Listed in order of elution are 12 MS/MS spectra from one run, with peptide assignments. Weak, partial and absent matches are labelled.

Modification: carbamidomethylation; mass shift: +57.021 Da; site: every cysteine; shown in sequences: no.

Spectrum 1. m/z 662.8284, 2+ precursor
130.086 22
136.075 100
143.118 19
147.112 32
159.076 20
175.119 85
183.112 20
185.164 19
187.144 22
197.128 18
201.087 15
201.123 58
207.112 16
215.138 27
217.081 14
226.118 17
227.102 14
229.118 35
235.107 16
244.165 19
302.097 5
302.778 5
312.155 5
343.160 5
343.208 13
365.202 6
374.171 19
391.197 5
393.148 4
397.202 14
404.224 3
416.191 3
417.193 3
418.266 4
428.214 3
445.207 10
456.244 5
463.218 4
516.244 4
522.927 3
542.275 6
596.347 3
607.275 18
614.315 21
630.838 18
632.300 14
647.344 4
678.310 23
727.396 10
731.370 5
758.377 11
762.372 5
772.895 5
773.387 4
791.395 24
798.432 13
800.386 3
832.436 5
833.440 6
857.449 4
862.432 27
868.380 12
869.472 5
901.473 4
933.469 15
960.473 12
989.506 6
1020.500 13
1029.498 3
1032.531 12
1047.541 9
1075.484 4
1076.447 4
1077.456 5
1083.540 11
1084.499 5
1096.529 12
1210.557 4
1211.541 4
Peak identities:
  147.112 y1 +K
  244.165 y2 +P
  607.275 y5 +AEM(diox)
  678.310 y6 +A
  791.395 y7 +L
  862.432 y8 +A
  933.469 y9 +A
  1096.529 y10 +Y
  229.118 b2 +EV
  463.218 b4 +YA
  647.344 b6 +AL
  130.086 y1-NH3
  773.387 y7-H2O
  374.171 b3-H2O
  445.207 b4-H2O
  516.244 b5-H2O
  201.123 a2
  136.075 imm. Y
Plausible peptides:
- EVYAALAAEM(diox)PK - 85%
- something unlisted - 15%

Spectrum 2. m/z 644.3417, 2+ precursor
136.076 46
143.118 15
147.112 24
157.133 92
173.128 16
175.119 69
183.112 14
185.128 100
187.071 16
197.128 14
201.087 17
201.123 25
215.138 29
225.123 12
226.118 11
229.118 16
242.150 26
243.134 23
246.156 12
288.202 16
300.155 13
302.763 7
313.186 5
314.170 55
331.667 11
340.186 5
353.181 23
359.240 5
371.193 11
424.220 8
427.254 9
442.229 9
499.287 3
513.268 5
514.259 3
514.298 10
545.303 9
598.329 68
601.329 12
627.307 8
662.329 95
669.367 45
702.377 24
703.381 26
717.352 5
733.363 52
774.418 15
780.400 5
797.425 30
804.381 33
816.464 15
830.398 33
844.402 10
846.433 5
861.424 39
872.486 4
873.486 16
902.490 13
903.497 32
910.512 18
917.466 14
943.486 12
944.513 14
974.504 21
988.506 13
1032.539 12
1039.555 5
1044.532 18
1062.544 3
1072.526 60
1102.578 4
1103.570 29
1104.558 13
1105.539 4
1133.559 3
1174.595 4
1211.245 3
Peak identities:
  175.119 y1 +R
  246.156 y2 +A
  662.329 y6
  331.667 y6²⁺
  733.363 y7 +A
  861.424 y8 +Q
  974.504 y9 +L
  185.128 b2 +AL
  314.170 b3 +E
  427.254 b4 +L
  844.402 y8-NH3
  157.133 a2
  226.118 int APG
  313.186 int LQA
  353.181 int ELQ-H2O
  371.193 int ELQ
  442.229 int ELQA
Plausible peptides:
- ALELQAPGVM(diox)AR - 65%
- ALELQAPGVM(ox)SR - 20%
- something unlisted - 15%

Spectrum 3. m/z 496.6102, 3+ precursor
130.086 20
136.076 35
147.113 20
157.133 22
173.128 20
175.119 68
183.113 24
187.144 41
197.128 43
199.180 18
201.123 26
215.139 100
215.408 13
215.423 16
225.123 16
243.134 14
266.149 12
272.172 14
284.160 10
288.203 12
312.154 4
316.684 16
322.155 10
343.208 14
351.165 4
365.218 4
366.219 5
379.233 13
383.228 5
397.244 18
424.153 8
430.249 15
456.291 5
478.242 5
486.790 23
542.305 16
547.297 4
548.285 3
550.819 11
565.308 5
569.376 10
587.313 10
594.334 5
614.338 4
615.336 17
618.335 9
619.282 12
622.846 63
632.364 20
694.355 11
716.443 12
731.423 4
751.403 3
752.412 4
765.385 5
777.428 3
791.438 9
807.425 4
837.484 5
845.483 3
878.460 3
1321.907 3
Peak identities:
  175.119 y1 +R
  632.364 y5
  316.684 y5²⁺
  366.219 y6²⁺ +V
  430.249 y7²⁺ +Q
  486.790 y8²⁺ +I
  550.819 y9²⁺ +Q
  594.334 y10²⁺ +S
  622.846 y11²⁺ +G
  243.134 b2 +EI
  615.336 y5-NH3
  542.305 y9-NH3²⁺
  614.338 y11-NH3²⁺
  225.123 b2-H2O
  215.139 a2
  197.128 int VP
Plausible peptides:
- EIGSQIQVPGFRR picked at isotope +1 - 99%

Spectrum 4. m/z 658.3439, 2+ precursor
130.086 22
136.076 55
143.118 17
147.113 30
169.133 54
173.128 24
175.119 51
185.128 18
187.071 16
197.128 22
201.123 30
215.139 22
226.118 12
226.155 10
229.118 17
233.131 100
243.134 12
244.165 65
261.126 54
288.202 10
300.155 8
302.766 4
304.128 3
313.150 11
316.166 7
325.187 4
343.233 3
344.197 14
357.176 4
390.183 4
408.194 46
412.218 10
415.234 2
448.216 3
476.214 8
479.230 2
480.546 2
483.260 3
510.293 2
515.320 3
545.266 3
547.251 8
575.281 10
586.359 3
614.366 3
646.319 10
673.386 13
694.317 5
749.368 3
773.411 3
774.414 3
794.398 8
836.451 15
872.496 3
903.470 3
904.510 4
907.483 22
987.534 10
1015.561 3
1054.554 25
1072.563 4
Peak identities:
  147.113 y1 +K
  244.165 y2 +P
  343.233 y3 +V
  515.320 y5 +AT
  586.359 y6 +A
  673.386 y7 +S
  836.451 y8 +Y
  907.483 y9 +A
  408.194 b3 +MLY
  479.230 b4 +A
  130.086 y1-NH3
  226.155 y2-H2O
  390.183 b3-H2O
  136.076 imm. Y
Plausible peptides:
- MLYAYSAATVPK picked at isotope +1 - 99%

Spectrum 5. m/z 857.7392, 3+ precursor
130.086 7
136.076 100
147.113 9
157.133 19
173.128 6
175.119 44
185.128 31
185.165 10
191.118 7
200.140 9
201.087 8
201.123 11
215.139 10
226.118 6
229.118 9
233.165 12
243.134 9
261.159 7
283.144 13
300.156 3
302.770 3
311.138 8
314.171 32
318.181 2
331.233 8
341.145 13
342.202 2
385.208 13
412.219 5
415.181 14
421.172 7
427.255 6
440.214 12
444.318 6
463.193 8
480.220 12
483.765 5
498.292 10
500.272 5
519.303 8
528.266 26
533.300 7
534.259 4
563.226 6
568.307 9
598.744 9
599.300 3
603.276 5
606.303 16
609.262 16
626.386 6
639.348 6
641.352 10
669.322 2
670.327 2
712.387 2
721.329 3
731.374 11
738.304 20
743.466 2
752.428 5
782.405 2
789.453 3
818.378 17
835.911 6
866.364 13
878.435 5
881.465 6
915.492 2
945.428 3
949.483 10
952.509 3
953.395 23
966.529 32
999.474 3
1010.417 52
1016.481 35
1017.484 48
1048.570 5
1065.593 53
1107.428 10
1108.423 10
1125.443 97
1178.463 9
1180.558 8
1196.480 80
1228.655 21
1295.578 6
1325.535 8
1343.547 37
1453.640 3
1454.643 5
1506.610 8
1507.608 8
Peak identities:
  175.119 y1 +R
  480.220 y3 +W(kyn)D
  609.262 y4 +E
  738.304 y5 +E
  866.364 y6 +Q
  953.395 y7 +S
  1010.417 y8 +G
  1125.443 y9 +D
  563.226 y9²⁺
  1196.480 y10 +A
  598.744 y10²⁺
  1343.547 y11 +F
  1506.610 y12 +Y
  185.128 b2 +IA
  314.171 b3 +E
  427.255 b4 +L
  498.292 b5 +A
  626.386 b6 +K
  966.529 b9 +PEN
  483.765 b9²⁺
  1065.593 b10 +V
  533.300 b10²⁺
  1228.655 b11 +Y
  463.193 y3-NH3
  1107.428 y9-H2O
  1108.423 y9-NH3
  1178.463 y10-H2O
  1325.535 y11-H2O
  1048.570 b10-NH3
  157.133 a2
  200.140 int AK
  201.087 int AE
  215.139 int EL-CO
  243.134 int EL
  283.144 int YF-CO
  311.138 int YF
  341.145 int PEN
  385.208 int AELA
  440.214 int PENV
  603.276 int PENVY
  136.076 imm. Y
  1507.608 y12 iso1
Plausible peptides:
- IAELAKPENVYFADGSQEEW(kyn)DR - 90%

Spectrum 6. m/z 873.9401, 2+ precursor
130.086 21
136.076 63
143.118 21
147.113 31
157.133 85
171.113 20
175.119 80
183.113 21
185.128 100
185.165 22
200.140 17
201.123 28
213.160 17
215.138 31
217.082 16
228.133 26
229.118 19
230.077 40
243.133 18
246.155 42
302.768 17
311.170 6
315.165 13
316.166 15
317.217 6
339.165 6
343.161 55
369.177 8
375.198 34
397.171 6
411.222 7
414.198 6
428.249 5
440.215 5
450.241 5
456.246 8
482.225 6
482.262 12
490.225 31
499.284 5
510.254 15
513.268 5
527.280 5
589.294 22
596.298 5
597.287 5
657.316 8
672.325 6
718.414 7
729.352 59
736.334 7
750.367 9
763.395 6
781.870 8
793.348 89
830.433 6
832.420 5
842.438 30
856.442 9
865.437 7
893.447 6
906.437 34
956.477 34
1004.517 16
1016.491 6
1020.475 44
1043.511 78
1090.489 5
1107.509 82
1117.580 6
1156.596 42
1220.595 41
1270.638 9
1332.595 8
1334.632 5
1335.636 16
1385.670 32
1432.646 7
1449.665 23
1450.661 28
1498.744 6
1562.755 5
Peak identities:
  175.119 y1 +R
  246.155 y2 +A
  375.198 y3 +E
  490.225 y4 +D
  589.294 y5 +V
  736.334 y6 +M(ox)
  793.348 y7 +G
  906.437 y8 +L
  1020.475 y9 +N
  1107.509 y10 +S
  1220.595 y11 +L
  1334.632 y12 +N
  1449.665 y13 +N(deam)
  1562.755 y14 +L
  781.870 y14²⁺
  185.128 b2 +AL
  527.280 b5 +LN(deam)N
  729.352 y7-CH4SO
  842.438 y8-CH4SO
  956.477 y9-CH4SO
  1043.511 y10-CH4SO
  1090.489 y10-NH3
  1156.596 y11-CH4SO
  1270.638 y12-CH4SO
  1385.670 y13-CH4SO
  1432.646 y13-NH3
  1498.744 y14-CH4SO
  510.254 b5-NH3
  157.133 a2
  499.284 a5
  143.118 int LG-CO
  171.113 int LG
  183.113 int LS-H2O
  200.140 int NL-CO
  201.123 int LS
  228.133 int NL
  229.118 int LN(deam)
  230.077 int N(deam)N
  315.165 int NLS
  343.161 int LN(deam)N
  428.249 int LSNL
  456.246 int LLN(deam)N
  1450.661 y13 iso1
Plausible peptides:
- ALLN(deam)NLSNLGM(ox)VDEAR - 55%
- ALLNN(deam)LSNLGM(ox)VDEAR - 45%

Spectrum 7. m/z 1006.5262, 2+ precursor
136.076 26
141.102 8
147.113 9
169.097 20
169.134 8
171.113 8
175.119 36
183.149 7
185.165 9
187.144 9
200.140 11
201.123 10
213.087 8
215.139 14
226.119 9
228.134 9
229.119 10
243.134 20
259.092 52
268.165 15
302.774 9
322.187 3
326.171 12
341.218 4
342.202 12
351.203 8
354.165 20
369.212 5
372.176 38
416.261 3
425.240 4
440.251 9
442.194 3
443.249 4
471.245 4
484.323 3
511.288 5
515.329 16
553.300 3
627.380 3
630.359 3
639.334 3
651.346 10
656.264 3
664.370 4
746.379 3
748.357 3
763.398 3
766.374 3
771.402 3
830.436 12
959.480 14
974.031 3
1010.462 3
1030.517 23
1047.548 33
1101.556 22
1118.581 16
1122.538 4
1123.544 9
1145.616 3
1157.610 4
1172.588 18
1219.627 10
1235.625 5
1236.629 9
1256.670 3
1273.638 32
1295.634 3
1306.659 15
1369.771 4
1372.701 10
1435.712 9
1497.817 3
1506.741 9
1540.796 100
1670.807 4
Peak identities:
  175.119 y1 +R
  416.261 y4 +AVA
  515.329 y5 +V
  630.359 y6 +D
  830.436 y8 +AE
  959.480 y9 +E
  1030.517 y10 +A
  1101.556 y11 +A
  1172.588 y12 +A
  1273.638 y13 +T
  1372.701 y14 +V
  1540.796 y16 +PA
  259.092 b2 +EE
  372.176 b3 +L
  471.245 b4 +V
  639.334 b6 +PA
  354.165 b3-H2O
  443.249 a4
  141.102 int PA-CO
  169.097 int PA
  171.113 int AV
  201.123 int VT
  215.139 int EL-CO
  243.134 int EL
  268.165 int VPA
  341.218 int VAVA
  342.202 int ELV
  369.212 int PAVT
  440.251 int PAVTA
  511.288 int PAVTAA
Plausible peptides:
- EELVPAVTAAAEAEDVAVAR picked at isotope +1 - 99%

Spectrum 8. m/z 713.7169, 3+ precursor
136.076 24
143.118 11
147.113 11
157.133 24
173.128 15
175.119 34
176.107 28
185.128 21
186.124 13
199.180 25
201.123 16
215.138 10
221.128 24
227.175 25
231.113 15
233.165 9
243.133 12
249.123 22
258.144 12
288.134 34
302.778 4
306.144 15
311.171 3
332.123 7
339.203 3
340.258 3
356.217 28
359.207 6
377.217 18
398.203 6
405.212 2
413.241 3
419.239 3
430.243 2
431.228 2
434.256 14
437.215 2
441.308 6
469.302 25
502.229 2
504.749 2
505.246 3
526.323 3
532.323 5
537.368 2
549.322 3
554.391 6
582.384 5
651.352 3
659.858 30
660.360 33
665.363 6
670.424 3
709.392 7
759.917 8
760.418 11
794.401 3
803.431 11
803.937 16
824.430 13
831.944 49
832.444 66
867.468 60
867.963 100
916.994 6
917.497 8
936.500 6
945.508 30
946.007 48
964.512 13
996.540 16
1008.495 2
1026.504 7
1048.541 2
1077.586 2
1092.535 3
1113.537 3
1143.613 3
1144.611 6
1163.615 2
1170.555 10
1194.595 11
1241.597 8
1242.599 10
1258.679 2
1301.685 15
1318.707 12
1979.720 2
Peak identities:
  175.119 y1 +R
  549.322 y4 +AFR
  1318.707 y11
  659.858 y11²⁺
  709.392 y12²⁺ +V
  759.917 y13²⁺ +T
  803.431 y14²⁺ +S
  831.944 y15²⁺ +G
  867.468 y16²⁺ +A
  916.994 y17²⁺ +V
  945.508 y18²⁺ +G
  249.123 b2 +FT
  306.144 b3 +G
  405.212 b4 +V
  660.360 y5-H2O
  1301.685 y11-NH3
  936.500 y18-H2O²⁺
  231.113 b2-H2O
  288.134 b3-H2O
  221.128 a2
  377.217 a4
  258.144 int TGV
  760.418 y13²⁺ iso1
  803.937 y14²⁺ iso1
  832.444 y15²⁺ iso1
  867.963 y16²⁺ iso1
  917.497 y17²⁺ iso1
  946.007 y18²⁺ iso1
Plausible peptides:
- FTGVAGSTVPLSETIEAFRR picked at isotope +1 - 99%

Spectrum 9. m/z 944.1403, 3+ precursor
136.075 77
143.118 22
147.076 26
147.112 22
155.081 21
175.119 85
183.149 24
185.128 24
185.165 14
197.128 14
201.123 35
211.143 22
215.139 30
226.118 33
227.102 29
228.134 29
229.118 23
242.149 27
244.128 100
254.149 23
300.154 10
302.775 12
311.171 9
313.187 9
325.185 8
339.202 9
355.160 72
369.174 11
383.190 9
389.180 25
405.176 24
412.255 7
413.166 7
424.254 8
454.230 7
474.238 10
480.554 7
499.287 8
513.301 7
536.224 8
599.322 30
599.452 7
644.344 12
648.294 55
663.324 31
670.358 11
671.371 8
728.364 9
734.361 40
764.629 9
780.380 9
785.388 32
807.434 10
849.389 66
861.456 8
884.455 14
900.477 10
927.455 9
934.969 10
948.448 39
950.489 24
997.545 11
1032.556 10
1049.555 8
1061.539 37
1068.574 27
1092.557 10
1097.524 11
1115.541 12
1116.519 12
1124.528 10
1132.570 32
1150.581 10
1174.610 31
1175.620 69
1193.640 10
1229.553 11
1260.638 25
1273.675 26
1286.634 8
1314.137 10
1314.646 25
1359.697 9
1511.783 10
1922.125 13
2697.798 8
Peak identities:
  175.119 y1 +R
  663.324 y6
  734.361 y7 +A
  849.389 y8 +D
  948.448 y9 +V
  1061.539 y10 +L
  1132.570 y11 +A
  1260.638 y12 +Q
  1359.697 y13 +V
  474.238 b4
  644.344 b6 +LG
  1115.541 b11
  599.322 y6-CH4SO
  670.358 y7-CH4SO
  785.388 y8-CH4SO
  884.455 y9-CH4SO
  997.545 y10-CH4SO
  1068.574 y11-CH4SO
  1097.524 b11-H2O
  185.165 a2
  226.118 int GPA
  313.187 int QAL
  339.202 int LGPA
  355.160 int PEQ
  412.255 int VQAL
  454.230 int PEQV
Plausible peptides:
- IVCTLGPATDSPEQVQALVDAGM(ox)NVAR picked at isotope +2 - 90%

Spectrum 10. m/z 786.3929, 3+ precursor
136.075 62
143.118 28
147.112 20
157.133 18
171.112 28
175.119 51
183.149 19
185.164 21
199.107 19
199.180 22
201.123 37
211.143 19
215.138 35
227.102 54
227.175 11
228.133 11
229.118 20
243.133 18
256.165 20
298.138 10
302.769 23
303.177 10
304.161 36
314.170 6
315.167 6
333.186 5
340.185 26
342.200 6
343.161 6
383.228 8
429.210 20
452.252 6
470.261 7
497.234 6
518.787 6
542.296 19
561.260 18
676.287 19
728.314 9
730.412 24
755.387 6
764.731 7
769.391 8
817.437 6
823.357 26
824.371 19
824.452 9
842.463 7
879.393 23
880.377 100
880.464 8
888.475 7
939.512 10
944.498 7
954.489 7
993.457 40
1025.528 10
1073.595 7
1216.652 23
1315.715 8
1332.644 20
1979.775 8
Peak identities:
  175.119 y1 +R
  304.161 y2 +Q(deam)
  561.260 y5 +AAD
  676.287 y6 +D
  823.357 y7 +F
  880.377 y8 +G
  993.457 y9 +I
  497.234 y9²⁺
  1332.644 y12 +PEI
  171.112 b2 +AV
  728.314 b7
  954.489 b9 +II
  1025.528 b10 +A
  824.371 b8-NH3
  143.118 a2
  298.138 int APE
  340.185 int PEI
  342.200 int DII
  343.161 int NDI
Plausible peptides:
- AVDNVNDIIAPEIIGFDAADQ(deam)R - 98%

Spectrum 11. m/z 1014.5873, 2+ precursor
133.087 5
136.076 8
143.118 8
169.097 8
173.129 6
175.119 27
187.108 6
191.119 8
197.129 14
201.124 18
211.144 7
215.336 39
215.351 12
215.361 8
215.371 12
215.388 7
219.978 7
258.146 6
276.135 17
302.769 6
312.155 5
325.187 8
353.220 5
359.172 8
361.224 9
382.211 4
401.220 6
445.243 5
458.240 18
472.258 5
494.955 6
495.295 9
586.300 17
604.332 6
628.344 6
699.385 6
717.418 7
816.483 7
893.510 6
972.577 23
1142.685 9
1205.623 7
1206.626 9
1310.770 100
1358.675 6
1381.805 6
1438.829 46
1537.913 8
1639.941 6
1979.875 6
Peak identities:
  604.332 y6
  717.418 y7 +L
  816.483 y8 +V
  972.577 y10 +GV
  1381.805 y15
  1438.829 y16 +G
  1537.913 y17 +V
  276.135 b3 +AFG
  1310.770 b15
  472.258 b5-H2O
  628.344 b7-H2O
  191.119 a2
  258.146 int TVG
  353.220 int PAAI
Plausible peptides:
- AFGITVGGPAAIGVVLADTAVK picked at isotope +1 - 90%

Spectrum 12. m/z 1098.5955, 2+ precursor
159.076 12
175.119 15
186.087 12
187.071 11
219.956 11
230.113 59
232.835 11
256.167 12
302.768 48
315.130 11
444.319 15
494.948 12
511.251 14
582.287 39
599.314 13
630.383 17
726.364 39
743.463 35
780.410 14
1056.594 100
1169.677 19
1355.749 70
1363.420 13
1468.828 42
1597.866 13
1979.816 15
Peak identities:
  444.319 y4
  1056.594 y10
  1169.677 y11 +L
  1355.749 y13 +GE
  1468.828 y14 +L
  1597.866 y15 +E
  159.076 b2 +SA
  230.113 b3 +A
  599.314 b7
  511.251 b6-NH3
  582.287 b7-NH3
  186.087 int AN
  187.071 int GE
  256.167 int AAL
  315.130 int NAE
Plausible peptides:
- SAALANAELGELPQ(deam)DIASLIAK - 80%
- something unlisted - 20%

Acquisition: Ancient dental calculus from individuals at archaeological sites in the Eastern Eurasian steppe was analysed by shotgun proteomics to detect dietary milk proteins. The aim was to date the onset of ruminant and horse dairying across about 5000 years. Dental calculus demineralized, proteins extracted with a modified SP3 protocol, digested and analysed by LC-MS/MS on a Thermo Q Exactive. Sample conditions: organism: Homo sapiens (ancient); material: dental calculus; extract: demineralized, SP3 protein extraction. The protease used was trypsin. Spectrometer: Q Exactive.